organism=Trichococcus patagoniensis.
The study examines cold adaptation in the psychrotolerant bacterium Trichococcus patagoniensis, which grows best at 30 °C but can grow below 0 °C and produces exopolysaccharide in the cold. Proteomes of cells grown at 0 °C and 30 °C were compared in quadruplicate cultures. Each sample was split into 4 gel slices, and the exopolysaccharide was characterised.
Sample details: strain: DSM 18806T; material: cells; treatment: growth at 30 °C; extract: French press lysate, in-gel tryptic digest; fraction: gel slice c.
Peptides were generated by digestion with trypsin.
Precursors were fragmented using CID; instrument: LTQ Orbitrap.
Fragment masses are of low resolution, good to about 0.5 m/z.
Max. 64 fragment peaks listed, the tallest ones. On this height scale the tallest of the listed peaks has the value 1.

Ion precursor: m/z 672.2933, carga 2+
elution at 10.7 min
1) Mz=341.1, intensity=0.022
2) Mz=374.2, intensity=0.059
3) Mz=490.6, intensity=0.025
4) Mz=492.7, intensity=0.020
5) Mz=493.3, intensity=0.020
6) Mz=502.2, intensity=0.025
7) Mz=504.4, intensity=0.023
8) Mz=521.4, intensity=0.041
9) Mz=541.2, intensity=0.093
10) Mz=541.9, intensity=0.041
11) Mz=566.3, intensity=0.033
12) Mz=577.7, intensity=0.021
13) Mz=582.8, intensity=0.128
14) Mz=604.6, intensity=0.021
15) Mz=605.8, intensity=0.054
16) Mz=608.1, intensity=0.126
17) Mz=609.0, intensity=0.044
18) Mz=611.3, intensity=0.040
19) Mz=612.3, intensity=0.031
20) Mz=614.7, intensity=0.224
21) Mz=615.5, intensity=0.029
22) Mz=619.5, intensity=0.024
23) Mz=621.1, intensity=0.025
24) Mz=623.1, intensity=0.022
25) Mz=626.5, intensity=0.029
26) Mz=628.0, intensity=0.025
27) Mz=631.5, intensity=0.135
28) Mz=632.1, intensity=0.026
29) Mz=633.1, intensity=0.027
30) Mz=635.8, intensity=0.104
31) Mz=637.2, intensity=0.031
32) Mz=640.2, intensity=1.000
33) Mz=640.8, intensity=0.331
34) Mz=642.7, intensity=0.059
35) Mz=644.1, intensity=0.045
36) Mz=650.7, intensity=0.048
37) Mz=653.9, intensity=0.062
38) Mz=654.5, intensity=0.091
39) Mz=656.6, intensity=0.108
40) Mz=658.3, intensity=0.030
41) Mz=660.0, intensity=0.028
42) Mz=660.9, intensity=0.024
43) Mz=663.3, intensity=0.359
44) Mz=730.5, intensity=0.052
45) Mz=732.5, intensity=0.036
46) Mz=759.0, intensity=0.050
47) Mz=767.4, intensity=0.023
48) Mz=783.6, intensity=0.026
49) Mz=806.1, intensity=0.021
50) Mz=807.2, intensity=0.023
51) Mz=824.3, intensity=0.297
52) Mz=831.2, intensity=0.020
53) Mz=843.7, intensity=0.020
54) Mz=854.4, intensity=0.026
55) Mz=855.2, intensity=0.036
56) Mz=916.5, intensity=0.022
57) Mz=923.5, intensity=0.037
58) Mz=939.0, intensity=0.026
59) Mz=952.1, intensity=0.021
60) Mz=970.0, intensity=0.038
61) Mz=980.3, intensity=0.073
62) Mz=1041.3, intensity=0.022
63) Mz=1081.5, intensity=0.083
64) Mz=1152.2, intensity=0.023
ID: DM(+15.99)TGVGMM(+15.99)DAKR
Assignment confidence: moderate
Other possibilities: DM(+15.99)TGVGM(+15.99)MDAKR, very weak
Source protein: Elongation factor Ts (tsf, A0A2T5IK99)
Position in protein: 14-25
Protein's organism: Trichococcus patagoniensis
Observed mass: 1342.572 Da
Marked peaks, taking the likeliest candidate: 374.2 y3, 502.2 b5-H2O, 541.2 y10 2+, 614.7 y11 2+, 663.3 precursor-H2O 2+, 767.4 y6, 807.2 y7-NH3, 824.3 y7, 855.2 b8, 980.3 y9, 1041.3 b10, 1081.5 y10